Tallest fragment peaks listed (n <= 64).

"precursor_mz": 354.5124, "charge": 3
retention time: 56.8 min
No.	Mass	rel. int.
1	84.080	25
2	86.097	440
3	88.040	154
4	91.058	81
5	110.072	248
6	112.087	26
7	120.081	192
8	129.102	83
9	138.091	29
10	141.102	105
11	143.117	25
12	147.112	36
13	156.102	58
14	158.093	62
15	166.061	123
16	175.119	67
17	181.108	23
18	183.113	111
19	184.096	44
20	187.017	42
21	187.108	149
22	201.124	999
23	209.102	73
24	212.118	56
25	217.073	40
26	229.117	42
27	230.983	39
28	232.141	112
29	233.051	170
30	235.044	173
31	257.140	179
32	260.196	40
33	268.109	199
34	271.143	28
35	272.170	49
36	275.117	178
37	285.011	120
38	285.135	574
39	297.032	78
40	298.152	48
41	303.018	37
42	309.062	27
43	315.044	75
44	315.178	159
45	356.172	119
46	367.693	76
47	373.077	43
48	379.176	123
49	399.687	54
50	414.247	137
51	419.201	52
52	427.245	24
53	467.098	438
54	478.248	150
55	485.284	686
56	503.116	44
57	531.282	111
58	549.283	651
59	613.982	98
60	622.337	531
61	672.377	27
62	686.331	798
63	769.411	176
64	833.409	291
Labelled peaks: imm(L/I) = 86.097, a1 = 88.040, imm(H) = 110.072, imm(R-NH3) = 112.087, imm(F) = 120.081, y1-NH3 = 158.093, y1 = 175.119, int HA-CO = 181.108, a2 = 201.124, int HA = 209.102, b2 = 229.117, y2 = 232.141, int FH-CO = 257.140, int FH = 285.135, y3-CH4SO = 315.178, int FHA = 356.172, y3 = 379.176, y4-CH4SO = 414.247, y4 = 478.248, y5-CH4SO = 485.284, y5 = 549.283, y7-CH4SO = 769.411, y7 = 833.409
ID: DLFHAVM[+15.9949]GR
Confidence: almost certain
Elemental formula: C46H72N14O13S
Theoretical neutral mass: 1060.5124 Da
Mass error: +2.8 ppm
Share of listed intensity explained: 55%
Bonds covered: 6 of 8
Organism: Homo sapiens
Observed mass: 1060.515 Da

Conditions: Species: Homo sapiens. Sample conditions: extract: MHC class I immunoprecipitated peptides. Protease digestion: not performed. For these measurements the instrument was orbitrap.